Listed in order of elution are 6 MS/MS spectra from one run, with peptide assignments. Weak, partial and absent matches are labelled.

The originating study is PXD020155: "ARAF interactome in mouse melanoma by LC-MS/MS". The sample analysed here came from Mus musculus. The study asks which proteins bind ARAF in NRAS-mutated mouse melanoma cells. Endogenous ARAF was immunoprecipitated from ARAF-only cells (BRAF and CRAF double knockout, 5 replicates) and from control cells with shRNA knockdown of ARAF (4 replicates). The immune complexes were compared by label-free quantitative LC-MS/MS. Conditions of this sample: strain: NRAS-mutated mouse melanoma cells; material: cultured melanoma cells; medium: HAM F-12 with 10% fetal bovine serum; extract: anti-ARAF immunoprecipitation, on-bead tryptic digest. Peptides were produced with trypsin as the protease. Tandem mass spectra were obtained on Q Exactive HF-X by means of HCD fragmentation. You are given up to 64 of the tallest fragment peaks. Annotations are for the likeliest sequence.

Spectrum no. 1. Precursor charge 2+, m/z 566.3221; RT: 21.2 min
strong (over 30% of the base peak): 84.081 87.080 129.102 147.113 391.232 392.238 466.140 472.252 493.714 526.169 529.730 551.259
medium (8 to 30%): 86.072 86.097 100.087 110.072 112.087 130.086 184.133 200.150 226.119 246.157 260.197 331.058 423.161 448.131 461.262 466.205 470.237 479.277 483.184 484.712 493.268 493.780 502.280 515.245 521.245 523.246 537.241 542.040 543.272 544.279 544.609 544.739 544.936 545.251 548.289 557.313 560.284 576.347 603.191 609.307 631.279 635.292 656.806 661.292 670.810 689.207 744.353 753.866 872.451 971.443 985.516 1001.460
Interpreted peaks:
84.081 → imm(K-NH3)
86.097 → imm(L/I)
112.087 → imm(R-NH3)
129.102 → y1-H2O
130.086 → y1-NH3
147.113 → y1
260.197 → y2
493.268 → b8++
557.313 → precursor-H2O++
744.353 → b6
872.451 → b7
985.516 → b8
Top candidate: TERELDKIK
How sure: outside chance
Other contenders: n/a
Precursor neutral mass: 1130.630 Da

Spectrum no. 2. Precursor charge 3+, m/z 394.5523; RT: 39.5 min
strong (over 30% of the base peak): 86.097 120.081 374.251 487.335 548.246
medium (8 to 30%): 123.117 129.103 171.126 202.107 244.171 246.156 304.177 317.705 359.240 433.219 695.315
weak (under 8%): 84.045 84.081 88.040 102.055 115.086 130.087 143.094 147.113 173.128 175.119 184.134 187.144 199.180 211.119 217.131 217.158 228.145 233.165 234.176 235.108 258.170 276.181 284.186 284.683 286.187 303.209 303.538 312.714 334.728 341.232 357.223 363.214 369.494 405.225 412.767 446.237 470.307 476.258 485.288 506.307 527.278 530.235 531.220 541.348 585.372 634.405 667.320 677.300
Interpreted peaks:
84.045 → imm(E-H2O)
84.081 → imm(K-NH3)
86.097 → imm(L/I)
88.040 → imm(D)
102.055 → imm(E)
175.119 → y1
244.171 → y4++
286.187 → y2-NH3
357.223 → y3-NH3
374.251 → y3
470.307 → y4-NH3
487.335 → y4
527.278 → y9++
667.320 → a6
677.300 → b6-H2O
695.315 → b6
Top candidate: KAHNEDLAKR
How sure: favoured
Other contenders: n/a
Precursor neutral mass: 1180.635 Da

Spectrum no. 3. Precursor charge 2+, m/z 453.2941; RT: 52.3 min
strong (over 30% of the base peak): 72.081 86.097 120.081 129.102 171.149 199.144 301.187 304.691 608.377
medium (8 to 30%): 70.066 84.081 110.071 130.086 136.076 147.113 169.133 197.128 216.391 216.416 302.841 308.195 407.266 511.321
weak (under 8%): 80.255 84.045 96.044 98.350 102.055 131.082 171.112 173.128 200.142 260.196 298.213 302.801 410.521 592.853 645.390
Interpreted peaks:
70.066 → imm(P)
72.081 → imm(V)
84.081 → imm(K-NH3)
86.097 → imm(L/I)
129.102 → y1-H2O
130.086 → y1-NH3
147.113 → y1
169.133 → int VP-CO
171.149 → a2
197.128 → int VP
199.144 → b2
298.213 → b3
301.187 → y3
304.691 → y6++
308.195 → int PPL
407.266 → int VPPL
511.321 → y5
608.377 → y6
Top candidate: VVVPPLPGK
How sure: favoured
Other contenders: n/a
Precursor neutral mass: 904.574 Da

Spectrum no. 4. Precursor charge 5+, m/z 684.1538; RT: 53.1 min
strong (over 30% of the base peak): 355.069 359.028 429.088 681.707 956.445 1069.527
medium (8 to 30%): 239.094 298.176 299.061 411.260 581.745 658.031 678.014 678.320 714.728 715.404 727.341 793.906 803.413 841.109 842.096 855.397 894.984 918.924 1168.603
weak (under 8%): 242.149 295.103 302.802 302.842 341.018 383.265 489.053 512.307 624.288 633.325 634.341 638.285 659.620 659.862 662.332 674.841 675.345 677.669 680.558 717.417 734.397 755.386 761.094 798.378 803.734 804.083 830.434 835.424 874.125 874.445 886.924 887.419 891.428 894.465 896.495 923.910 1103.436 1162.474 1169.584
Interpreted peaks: no assignments
Top candidate: none found
Precursor neutral mass: 3415.733 Da

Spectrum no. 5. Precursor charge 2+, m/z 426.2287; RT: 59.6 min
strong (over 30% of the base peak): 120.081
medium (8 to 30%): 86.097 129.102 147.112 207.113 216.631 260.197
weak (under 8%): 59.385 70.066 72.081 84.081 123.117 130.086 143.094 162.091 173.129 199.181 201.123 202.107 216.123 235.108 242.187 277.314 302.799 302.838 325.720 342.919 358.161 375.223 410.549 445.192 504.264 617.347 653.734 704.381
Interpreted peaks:
84.081 → imm(K-NH3)
86.097 → imm(L/I)
120.081 → imm(F)
129.102 → y1-H2O
130.086 → y1-NH3
147.112 → y1
173.129 → int SI-CO
201.123 → int SI
207.113 → a2
235.108 → b2
242.187 → y2-H2O
260.197 → y2
358.161 → int IED
375.223 → y3
445.192 → int SIED
504.264 → y4
617.347 → y5
704.381 → y6
Top candidate: FSIEDLK
How sure: probable
Other contenders: n/a
Modified residues: none
Calculated monoisotopic mass: 850.4436 Da
Source protein: Thymocyte nuclear protein 1 (Thyn1, Q91YJ3)
Taxon: Mus musculus
Precursor neutral mass: 850.443 Da

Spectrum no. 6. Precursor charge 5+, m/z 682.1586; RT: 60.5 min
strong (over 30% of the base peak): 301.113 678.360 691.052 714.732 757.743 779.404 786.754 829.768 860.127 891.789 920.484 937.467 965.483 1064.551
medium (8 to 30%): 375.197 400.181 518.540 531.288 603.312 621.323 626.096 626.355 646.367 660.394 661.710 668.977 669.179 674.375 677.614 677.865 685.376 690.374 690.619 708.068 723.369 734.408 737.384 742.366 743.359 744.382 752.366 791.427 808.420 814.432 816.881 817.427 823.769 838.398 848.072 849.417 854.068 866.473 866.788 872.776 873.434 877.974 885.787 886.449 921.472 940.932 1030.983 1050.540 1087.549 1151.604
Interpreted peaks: no assignments
Top candidate: no peptide assigned
Precursor neutral mass: 3405.757 Da
Seems to contain ions of: NGEVWTFGVNNK, 2+, precursor 682.83. Ions: b3 301.113, y3 375.197, b4 400.181, y5 531.288, y6 678.360, y7 779.404, y8 965.483, y9 1064.551